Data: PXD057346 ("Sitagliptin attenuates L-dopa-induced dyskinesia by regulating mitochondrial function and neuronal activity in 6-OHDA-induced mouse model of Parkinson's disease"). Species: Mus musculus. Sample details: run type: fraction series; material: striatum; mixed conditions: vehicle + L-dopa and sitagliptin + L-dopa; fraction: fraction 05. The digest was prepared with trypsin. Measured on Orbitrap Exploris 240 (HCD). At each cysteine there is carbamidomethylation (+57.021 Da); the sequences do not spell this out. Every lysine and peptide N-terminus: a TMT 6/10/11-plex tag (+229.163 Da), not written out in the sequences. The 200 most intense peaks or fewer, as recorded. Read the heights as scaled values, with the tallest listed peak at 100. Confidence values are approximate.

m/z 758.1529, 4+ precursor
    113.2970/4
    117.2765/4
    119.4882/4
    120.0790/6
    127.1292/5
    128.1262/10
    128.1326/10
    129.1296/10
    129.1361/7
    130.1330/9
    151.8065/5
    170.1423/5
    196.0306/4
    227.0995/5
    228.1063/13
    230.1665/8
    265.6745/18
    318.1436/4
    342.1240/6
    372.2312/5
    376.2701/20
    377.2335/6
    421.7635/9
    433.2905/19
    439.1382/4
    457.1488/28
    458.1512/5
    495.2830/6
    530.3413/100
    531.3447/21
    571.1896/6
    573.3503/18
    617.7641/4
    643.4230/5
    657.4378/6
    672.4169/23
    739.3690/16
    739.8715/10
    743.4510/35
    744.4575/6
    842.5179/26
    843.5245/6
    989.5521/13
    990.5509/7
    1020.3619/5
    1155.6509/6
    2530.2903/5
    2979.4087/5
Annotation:
376.2701 y1 +K
433.2905 y2 +G
530.3413 y3 +P
265.6745 y3++
643.4230 y4 +L
377.2335 b1 +F
573.3503 b3 +PV
672.4169 b4 +V
743.4510 b5 +A
842.5179 b6 +V
989.5521 b7 +M[Oxidation]
227.0995 int(PE)
318.1436 int(AVM[Oxidation])
342.1240 int(PED)
457.1488 int(PEDD)
120.0790 Imm-F
230.1665 cleaved tag
127.1292 reporter
128.1262 reporter
128.1326 reporter
129.1296 reporter
129.1361 reporter
130.1330 reporter
458.1512 int(PEDD) isotope
531.3447 y3 isotope
744.4575 b5 isotope
843.5245 b6 isotope
990.5509 b7 isotope
Suggested sequence: FPVVAVM[Oxidation]STGNELLNPEDDLLPGK
Confidence: fairly high
Elemental formula: C130[13C]8H223N29[15N]2O42S
Cleavages seen: 10 of 23
Protein: Gephyrin (Gphn, Q8BUV3)
Location: 531-554
Measured neutral mass: 3028.582 Da